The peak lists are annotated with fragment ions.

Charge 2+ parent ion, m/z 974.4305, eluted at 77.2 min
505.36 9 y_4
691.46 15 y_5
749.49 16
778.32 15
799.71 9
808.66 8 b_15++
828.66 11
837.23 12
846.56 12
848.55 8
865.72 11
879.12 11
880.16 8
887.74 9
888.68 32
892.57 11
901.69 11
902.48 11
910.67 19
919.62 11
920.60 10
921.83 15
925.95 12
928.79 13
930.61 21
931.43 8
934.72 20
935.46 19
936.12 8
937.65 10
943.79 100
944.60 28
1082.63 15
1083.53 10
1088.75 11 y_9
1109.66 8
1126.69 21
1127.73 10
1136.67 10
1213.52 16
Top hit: SSTPNGYDNGIIWATWK with a calcium ion in place of two protons (+37.947 Da); the site is not settled, 40%
Precursor neutral mass: 1946.846 Da

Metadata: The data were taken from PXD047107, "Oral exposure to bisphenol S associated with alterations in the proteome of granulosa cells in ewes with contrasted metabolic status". The sample analysed here came from Ovis aries. Proteins were subjected to digestion with trypsin. Spectra were acquired on LTQ Orbitrap Velos. Fragments were measured at unit resolution, so match them within 0.5 m/z.